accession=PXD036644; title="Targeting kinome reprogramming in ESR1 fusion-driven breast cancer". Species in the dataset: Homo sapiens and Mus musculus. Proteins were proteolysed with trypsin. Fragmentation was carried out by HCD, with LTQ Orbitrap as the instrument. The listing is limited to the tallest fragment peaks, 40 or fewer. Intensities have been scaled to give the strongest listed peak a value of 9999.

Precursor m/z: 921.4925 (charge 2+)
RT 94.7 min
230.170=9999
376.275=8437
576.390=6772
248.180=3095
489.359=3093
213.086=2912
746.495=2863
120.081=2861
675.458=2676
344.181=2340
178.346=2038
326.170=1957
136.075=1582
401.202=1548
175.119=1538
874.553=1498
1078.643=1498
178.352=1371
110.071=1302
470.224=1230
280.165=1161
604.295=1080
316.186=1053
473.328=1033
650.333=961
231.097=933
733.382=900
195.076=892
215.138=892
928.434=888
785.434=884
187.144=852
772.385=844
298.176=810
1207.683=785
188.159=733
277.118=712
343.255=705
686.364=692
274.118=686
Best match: (+42.01)-STIGSFEGFQAVSLK(+229.16) (confidence 99%)
Modifications: acetylation on the N-terminus and a TMT 6/10/11-plex tag on K15; Elemental formula: C81[13C]4H133N18[15N]O26; Intensity explained: 70%; Cleavages seen: 11 of 14; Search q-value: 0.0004; From protein: Tumor protein p63-regulated gene 1 protein (TPRG1, Q6ZUI0); Observed mass: 1840.970 Da
Peak identities:
  376.275 y1 +K(+229.16)
  489.359 y2 +L
  576.390 y3 +S
  675.458 y4 +V
  746.495 y5 +A
  874.553 y6 +Q
  1078.643 y8 +GF
  1207.683 y9 +E
  231.097 b2 +(+42.01)-ST
  344.181 b3 +I
  401.202 b4 +G
  213.086 b2-18
  326.170 b3-18
  470.224 b5-18
  316.186 a3
  187.144 int TI-28
  215.138 int TI
  277.118 int FE
  120.081 imm. F
  230.170 intact tag